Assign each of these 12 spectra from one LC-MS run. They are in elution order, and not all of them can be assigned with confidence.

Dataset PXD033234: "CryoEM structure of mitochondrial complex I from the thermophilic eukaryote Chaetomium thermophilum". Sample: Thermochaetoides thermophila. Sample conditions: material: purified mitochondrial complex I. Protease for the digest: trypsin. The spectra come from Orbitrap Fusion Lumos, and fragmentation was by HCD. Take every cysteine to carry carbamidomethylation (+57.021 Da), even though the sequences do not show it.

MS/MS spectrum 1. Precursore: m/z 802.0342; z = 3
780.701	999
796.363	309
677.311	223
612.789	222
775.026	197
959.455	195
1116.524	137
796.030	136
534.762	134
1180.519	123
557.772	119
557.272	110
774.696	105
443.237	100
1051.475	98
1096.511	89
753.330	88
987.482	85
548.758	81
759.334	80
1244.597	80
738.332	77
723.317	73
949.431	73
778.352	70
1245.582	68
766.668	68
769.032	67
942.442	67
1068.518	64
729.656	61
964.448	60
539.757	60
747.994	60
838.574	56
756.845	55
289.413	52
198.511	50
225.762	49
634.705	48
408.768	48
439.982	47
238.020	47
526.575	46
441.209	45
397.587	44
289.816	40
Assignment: SAQRPGTSSSHQESNAEREM[+15.9949]AK (fairly high)
Calculated monoisotopic mass: 2403.0833 Da
Share of listed intensity explained: 60%
From protein: Exocyst complex component Sec8 (CTHT_0061930, G0SE01)
Residues whose order the peaks leave open: S1-R4, P5-S10, N15-K22
Peak annotations: 780.701: precursor-CH4SO^3, 796.363: precursor-NH3^3, 677.311: b13^2, 612.789: b12^2, 959.455: b10, 1116.524: y10-CH4SO, 796.030: precursor-H2O^3, 1180.519: y10, 443.237: b4, 1051.475: y9, 1096.511: b11, 987.482: y9-CH4SO, 548.758: b11^2, 723.317: y12^2, 942.442: b10-NH3, 1068.518: a11, 964.448: y8, 539.757: b11-H2O^2

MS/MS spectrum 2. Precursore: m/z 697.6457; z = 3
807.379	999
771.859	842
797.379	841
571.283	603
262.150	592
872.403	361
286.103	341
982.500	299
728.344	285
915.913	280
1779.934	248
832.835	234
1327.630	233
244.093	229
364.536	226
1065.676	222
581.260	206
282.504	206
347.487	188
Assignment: SSSSEASSGNSQGKPEPPDSR (fairly high)
Calculated monoisotopic mass: 2089.9148 Da
Share of listed intensity explained: 63%
From protein: Lon protease homolog, mitochondrial (PIM1, G0S8D7)
Residues whose order the peaks leave open: S1-E5, S8-Q12, G13-K14, P15-E16, P17-D19, S20-R21
Peak annotations: 807.379: y16^2, 771.859: y15^2, 797.379: y7, 571.283: y5, 262.150: y2, 982.500: y9, 728.344: y14^2, 244.093: b3-H2O

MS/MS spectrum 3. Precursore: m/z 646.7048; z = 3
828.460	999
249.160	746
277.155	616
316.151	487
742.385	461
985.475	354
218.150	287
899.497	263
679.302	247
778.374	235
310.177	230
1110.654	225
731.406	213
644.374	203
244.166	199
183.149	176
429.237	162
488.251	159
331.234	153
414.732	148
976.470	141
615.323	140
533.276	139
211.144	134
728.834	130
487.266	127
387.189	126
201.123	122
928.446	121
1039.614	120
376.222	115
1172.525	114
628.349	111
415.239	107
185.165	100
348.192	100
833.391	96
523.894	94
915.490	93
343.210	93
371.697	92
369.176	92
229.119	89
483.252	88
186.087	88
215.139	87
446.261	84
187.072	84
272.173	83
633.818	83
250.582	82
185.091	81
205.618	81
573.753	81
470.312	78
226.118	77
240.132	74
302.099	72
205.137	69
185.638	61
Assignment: KKLESTAAPIAPSSTLAPR (fairly high)
Calculated monoisotopic mass: 1937.0946 Da
Share of listed intensity explained: 23%
From protein: Endonuclease (CTHT_0069470, G0SHB9)
Residues whose order the peaks leave open: K1-A8, P9-I10, S14-L16, P18-R19
Peak annotations: 828.460: y8, 899.497: y9, 1110.654: b11, 731.406: y7, 644.374: y6, 414.732: y8^2, 1039.614: b10, 415.239: b8^2, 343.210: y3, 272.173: y2

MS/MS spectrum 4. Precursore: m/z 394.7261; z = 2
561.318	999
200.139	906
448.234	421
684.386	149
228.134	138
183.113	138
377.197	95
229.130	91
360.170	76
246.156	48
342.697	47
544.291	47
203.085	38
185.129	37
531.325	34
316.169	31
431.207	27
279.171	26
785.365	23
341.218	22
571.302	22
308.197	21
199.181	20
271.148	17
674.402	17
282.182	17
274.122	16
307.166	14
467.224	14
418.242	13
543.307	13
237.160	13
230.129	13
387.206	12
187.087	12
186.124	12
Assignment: NILAMAR (high)
Calculated monoisotopic mass: 787.4374 Da
Share of listed intensity explained: 83%
From protein: t-SNARE coiled-coil homology domain-containing protein (CTHT_0060980, G0SF67)
Residues whose order the peaks leave open: A6-R7
Peak annotations: 561.318: y5, 200.139: a2, 448.234: y4, 228.134: b2, 377.197: y3, 229.130: y2-NH3, 360.170: y3-NH3, 246.156: y2, 544.291: y5-NH3, 203.085: internal-AM, 185.129: internal-LA, 316.169: internal-LAM, 431.207: y4-NH3, 341.218: b3, 674.402: y6, 274.122: internal-AMA, 387.206: internal-LAMA

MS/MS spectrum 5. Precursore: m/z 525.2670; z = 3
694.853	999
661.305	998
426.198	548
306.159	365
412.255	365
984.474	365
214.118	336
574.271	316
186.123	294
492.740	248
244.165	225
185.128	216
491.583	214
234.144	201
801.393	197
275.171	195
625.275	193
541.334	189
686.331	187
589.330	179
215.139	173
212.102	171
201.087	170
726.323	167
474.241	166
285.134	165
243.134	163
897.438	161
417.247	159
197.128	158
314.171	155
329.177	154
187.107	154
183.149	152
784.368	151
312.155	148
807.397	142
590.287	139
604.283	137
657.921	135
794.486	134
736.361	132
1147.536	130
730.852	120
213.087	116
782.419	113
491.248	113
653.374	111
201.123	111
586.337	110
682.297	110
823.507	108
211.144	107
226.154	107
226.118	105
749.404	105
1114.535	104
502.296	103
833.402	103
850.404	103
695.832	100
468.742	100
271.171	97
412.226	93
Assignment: LAELYSDEHVLER (high)
Calculated monoisotopic mass: 1572.7784 Da
Share of listed intensity explained: 18%
From protein: Uncharacterized protein (CTHT_0052080, G0SDK2)
Residues whose order the peaks leave open: H9-V10, L11-R13
Peak annotations: 984.474: y8, 574.271: y9^2, 492.740: y8^2, 185.128: b2, 686.331: y11-H2O^2, 897.438: y7, 417.247: y3, 314.171: b3, 1147.536: y9, 730.852: y12^2, 782.419: y6, 653.374: y5

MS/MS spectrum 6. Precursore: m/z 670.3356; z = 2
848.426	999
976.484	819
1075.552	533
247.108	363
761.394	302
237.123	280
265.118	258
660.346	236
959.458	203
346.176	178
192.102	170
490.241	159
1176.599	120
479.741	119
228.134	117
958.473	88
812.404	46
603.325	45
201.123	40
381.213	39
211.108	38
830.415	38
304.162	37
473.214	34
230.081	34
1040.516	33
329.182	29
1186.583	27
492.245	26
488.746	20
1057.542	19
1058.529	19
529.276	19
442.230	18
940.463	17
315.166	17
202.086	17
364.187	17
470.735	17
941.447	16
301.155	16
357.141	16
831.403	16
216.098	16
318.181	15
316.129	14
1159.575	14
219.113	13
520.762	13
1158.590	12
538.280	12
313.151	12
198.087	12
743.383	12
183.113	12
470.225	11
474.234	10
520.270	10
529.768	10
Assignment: YTVQSTGIWER (high)
Calculated monoisotopic mass: 1338.6568 Da
Share of listed intensity explained: 90%
From protein: NADH-ubiquinone oxidoreductase-like protein (CTHT_0063510, G0SEF0)
Residues whose order the peaks leave open: E10-R11
Peak annotations: 848.426: y7, 976.484: y8, 1075.552: y9, 247.108: b2-H2O, 761.394: y6, 237.123: a2, 265.118: b2, 660.346: y5, 959.458: y8-NH3, 346.176: b3-H2O, 490.241: y3, 1176.599: y10, 479.741: y8-H2O^2, 228.134: internal-VQ, 958.473: y8-H2O, 603.325: y4, 201.123: internal-TV, 830.415: y7-H2O, 304.162: y2, 473.214: y3-NH3, 329.182: internal-TVQ, 492.245: b4, 488.746: y8^2, 1057.542: y9-H2O, 1058.529: y9-NH3, 529.276: y9-H2O^2, 315.166: internal-VQS, 364.187: b3, 831.403: y7-NH3, 216.098: internal-QS, 316.129: internal-WE, 1159.575: y10-NH3, 1158.590: y10-H2O, 538.280: y9^2, 198.087: internal-QS-H2O, 743.383: y6-H2O, 183.113: internal-TV-H2O, 474.234: b4-H2O, 529.768: y9-NH3^2

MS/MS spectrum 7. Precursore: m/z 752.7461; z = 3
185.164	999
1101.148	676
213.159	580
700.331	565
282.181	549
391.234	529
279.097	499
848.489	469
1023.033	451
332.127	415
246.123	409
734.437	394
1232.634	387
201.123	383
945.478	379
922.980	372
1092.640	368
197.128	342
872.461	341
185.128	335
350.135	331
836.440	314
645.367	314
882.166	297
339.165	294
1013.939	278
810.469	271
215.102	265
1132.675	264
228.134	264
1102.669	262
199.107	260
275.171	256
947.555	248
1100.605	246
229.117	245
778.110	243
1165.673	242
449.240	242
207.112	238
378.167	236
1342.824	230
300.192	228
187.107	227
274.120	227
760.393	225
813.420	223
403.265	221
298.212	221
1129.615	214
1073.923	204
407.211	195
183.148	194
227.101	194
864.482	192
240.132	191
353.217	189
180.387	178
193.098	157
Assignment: LVSITAVVESQALPGREDPFK (fairly high)
Calculated monoisotopic mass: 2255.2161 Da
Share of listed intensity explained: 19%
From protein: NADPH--cytochrome P450 reductase (cprA, G0S5R5)
Residues whose order the peaks leave open: L1-V2, I4-A6, V7-L13, P14-D18, P19-K21
Peak annotations: 185.164: a2, 213.159: b2, 282.181: b3-H2O, 391.234: y3, 945.478: y8, 836.440: y15^2, 300.192: b3

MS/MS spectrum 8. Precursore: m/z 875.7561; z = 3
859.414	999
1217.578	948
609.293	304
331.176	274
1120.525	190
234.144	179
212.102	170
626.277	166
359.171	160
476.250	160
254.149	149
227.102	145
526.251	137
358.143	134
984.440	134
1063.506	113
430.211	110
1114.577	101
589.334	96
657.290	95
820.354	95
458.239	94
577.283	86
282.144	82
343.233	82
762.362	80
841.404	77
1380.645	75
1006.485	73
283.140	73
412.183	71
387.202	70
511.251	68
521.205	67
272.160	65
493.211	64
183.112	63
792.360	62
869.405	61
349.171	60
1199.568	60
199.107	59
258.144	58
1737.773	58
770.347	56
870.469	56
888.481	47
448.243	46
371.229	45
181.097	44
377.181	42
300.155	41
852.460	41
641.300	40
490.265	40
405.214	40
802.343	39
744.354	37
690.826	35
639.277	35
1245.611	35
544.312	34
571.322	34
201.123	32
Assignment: ISAVFAPTTPEMYPGGFPGQEVDSK (high)
Calculated monoisotopic mass: 2624.2469 Da
Share of listed intensity explained: 82%
From protein: Pantoate--beta-alanine ligase (CTHT_0031170, G0S4J3)
Residues whose order the peaks leave open: I1-S2, F5-A6, P7-T9, P10-E11, G19-Q20, S24-K25
Peak annotations: 859.414: y8, 1217.578: y12, 609.293: y12^2, 1120.525: y11, 234.144: y2, 212.102: internal-PGG, 626.277: internal-PGQEVD, 359.171: internal-PGGF, 254.149: b3-H2O, 227.102: internal-PE, 526.251: internal-PTTPE, 358.143: internal-PEM, 1063.506: y10, 430.211: y8^2, 1114.577: b11, 589.334: b6, 657.290: internal-PTTPEM, 577.283: y5, 282.144: internal-PTT-H2O, 343.233: a4, 762.362: y7, 841.404: y8-H2O, 1380.645: y13, 1006.485: y9, 283.140: internal-PGQ, 412.183: internal-PGQE, 511.251: internal-PGQEV, 521.205: internal-PEMY, 272.160: b3, 183.112: b2-H2O, 349.171: y3, 1199.568: y12-H2O, 199.107: internal-PT, 258.144: internal-SAV, 1737.773: y16, 870.469: b9-H2O, 888.481: b9, 448.243: y4, 371.229: b4, 181.097: internal-PT-H2O, 300.155: internal-PTT, 405.214: internal-SAVF, 744.354: y7-H2O, 690.826: y13^2, 1245.611: b12, 571.322: b6-H2O, 201.123: b2

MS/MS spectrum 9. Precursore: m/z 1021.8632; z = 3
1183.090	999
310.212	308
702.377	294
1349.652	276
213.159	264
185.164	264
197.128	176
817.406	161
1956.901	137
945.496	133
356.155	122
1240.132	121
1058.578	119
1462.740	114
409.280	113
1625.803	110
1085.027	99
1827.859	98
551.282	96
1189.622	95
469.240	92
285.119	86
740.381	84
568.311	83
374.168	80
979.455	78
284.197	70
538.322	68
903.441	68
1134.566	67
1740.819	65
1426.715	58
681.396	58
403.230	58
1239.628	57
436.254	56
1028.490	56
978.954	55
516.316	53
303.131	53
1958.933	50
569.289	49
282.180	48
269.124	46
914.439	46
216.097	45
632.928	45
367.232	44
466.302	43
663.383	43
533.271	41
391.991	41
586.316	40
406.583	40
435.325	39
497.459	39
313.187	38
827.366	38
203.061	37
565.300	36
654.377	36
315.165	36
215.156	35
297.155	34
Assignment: VLATNSIPVLVESDYICMLKDGEIVER (high)
Calculated monoisotopic mass: 3062.5668 Da
Share of listed intensity explained: 80%
From protein: Putative resistance protein (CTHT_0025910, G0S691)
Residues whose order the peaks leave open: V1-L2, T4-S6, G22-E23, V25-R27
Peak annotations: 1183.090: y20^2, 310.212: internal-IPV, 702.377: y6, 1349.652: y11, 213.159: b2, 185.164: a2, 197.128: internal-PV, 817.406: y7, 1956.901: y16, 945.496: y8, 1240.132: y21^2 13C, 1058.578: y9, 1462.740: y12, 409.280: internal-PVLV, 1625.803: y13, 1085.027: y18^2, 1827.859: y15, 1189.622: y10, 285.119: internal-TNS-H2O, 568.311: b6-H2O, 374.168: internal-ATNS, 979.455: y16^2 13C, 284.197: b3, 538.322: internal-PVLVE, 1134.566: y19^2, 1740.819: y14, 681.396: b7-H2O, 403.230: y3, 1239.628: y21^2, 1028.490: y17^2, 978.954: y16^2, 516.316: y4, 303.131: internal-TNS, 569.289: b6-NH3, 914.439: y15^2, 216.097: internal-TN, 367.232: b4-H2O, 586.316: b6, 315.165: internal-NSI, 297.155: internal-NSI-H2O

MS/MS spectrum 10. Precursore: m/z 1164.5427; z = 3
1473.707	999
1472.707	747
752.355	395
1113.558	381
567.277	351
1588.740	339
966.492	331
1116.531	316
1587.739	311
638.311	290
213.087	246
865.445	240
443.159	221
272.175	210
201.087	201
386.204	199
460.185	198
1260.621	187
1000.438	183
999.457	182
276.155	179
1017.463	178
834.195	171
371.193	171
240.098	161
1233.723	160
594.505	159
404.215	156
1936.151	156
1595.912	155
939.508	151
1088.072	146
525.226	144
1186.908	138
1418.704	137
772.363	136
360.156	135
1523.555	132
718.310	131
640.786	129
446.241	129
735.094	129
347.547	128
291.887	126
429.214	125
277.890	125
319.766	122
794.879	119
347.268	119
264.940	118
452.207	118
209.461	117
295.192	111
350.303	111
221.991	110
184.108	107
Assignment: QMAELTGSQAVWIEQTMDPDFFTLNAYQEK (fairly high)
Calculated monoisotopic mass: 3490.6061 Da
Share of listed intensity explained: 63%
From protein: SURF1-like protein (CTHT_0013070, G0S1C1)
Residues whose order the peaks leave open: Q1-E4, L5-A10, W12-M17, P19-D20, E29-K30
Peak annotations: 1473.707: y12 13C, 1472.707: y12, 752.355: y6, 1113.558: y9, 567.277: y4, 1588.740: y13 13C, 966.492: y8, 1116.531: b11, 1587.739: y13, 638.311: y5, 213.087: internal-DP, 865.445: y7, 443.159: b4-NH3, 201.087: internal-AE, 386.204: y3-H2O, 460.185: b4, 1260.621: y10, 1000.438: b10-NH3, 999.457: b10-H2O, 276.155: y2, 1017.463: b10, 371.193: internal-IEQ, 404.215: y3, 360.156: internal-PDF, 429.214: internal-WIE

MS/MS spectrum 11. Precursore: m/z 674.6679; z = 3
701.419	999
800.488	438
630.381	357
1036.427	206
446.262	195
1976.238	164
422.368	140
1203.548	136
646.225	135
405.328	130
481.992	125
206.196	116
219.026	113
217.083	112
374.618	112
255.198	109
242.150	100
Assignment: MAAEEFDELWVAAIGEIK (fairly high)
Calculated monoisotopic mass: 2020.9816 Da
Share of listed intensity explained: 62%
From protein: LEM-like domain-containing protein (CTHT_0059670, G0SET8)
Residues whose order the peaks leave open: M1-L9, A13-I14, G15-K18
Peak annotations: 701.419: y7, 800.488: y8, 630.381: y6, 1036.427: b9, 446.262: y4, 242.150: internal-VAA

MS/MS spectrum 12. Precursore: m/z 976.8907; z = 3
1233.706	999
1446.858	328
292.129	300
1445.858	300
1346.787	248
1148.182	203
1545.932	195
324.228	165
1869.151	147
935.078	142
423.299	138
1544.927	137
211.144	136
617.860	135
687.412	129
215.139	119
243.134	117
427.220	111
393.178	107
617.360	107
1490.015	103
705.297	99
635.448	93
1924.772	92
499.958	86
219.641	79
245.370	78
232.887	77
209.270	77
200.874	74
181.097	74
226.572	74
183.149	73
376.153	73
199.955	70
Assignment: EIYQTPLSEPLLVVLPAAAHVASGLALR (low)
Peak annotations: 1233.706: y13, 1446.858: y15 13C, 1445.858: y15, 1346.787: y14, 1545.932: y16 13C, 324.228: internal-PLL, 423.299: internal-PLLV, 1544.927: y16, 617.860: y13^2 13C, 687.412: y7, 215.139: a2, 243.134: b2, 427.220: internal-PLSE, 393.178: internal-YQT, 617.360: y13^2, 635.448: internal-PLLVVL